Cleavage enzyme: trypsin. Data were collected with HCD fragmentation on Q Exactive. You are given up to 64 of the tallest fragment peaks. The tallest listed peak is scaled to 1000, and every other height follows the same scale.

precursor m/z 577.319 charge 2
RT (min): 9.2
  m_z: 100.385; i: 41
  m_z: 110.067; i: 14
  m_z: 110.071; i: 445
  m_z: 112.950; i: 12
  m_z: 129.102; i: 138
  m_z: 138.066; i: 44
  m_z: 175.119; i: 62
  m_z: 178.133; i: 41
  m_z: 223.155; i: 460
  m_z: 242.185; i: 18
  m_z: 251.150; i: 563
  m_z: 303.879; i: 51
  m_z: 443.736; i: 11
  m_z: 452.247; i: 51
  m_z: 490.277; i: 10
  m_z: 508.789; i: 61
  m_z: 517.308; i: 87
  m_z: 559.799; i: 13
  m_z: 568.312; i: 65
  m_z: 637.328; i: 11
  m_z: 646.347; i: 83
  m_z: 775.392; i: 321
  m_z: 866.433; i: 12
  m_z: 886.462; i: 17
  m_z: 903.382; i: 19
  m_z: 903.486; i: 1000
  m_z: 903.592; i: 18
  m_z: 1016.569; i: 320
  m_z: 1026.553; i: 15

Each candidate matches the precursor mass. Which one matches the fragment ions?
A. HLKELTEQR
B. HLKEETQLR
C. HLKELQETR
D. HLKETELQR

HLKEETQLR, labeled B.

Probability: 0.99
Fragment annotation: y1 = 175.119, y4 = 517.308, y5 = 646.347, y6 = 775.392, y7 = 903.486, y7^2 = 452.247, y8 = 1016.569, y8^2 = 508.789, b2 = 251.150, b5 = 637.328, b7 = 866.433, y7-NH3 = 886.462, y7-NH3^2 = 443.736, b4-H2O = 490.277, a2 = 223.155, p-H2O^2 = 568.312, internal LK = 242.185, Imm-H = 110.071